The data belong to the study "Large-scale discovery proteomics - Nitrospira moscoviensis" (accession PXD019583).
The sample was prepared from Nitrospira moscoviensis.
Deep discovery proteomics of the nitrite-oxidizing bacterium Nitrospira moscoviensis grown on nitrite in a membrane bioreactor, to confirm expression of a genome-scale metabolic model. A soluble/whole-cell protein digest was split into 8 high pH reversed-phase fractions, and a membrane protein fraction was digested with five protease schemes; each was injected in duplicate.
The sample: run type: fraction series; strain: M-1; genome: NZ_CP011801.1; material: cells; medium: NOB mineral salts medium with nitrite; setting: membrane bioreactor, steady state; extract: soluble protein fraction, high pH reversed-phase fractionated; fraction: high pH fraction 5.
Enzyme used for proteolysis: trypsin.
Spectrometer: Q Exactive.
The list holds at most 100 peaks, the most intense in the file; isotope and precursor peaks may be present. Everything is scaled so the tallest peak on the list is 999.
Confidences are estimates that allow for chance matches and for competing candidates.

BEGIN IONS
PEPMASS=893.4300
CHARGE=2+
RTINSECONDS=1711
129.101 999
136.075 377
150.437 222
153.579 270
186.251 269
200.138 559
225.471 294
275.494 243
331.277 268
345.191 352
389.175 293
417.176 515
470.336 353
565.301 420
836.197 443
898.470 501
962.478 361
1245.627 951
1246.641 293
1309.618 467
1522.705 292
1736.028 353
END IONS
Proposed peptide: AKYNPSYPYHVTM[+15.9949]AK
Confidence in the match: good, 90%
Chemical formula: C82H120N20O23S
Backbone bonds with an ion: 4 of 14
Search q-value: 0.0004
Observed mass: 1784.845 Da
Identified fragments:
y1-H2O+: 129.101
y11-CH4SO+: 1245.627
b2+: 200.138
y11+: 1309.618
y5+: 565.301
immonium Y: 136.075
y8+: 962.478
b3-H2O+: 345.191
y11-CH4SO+ isotope: 1246.641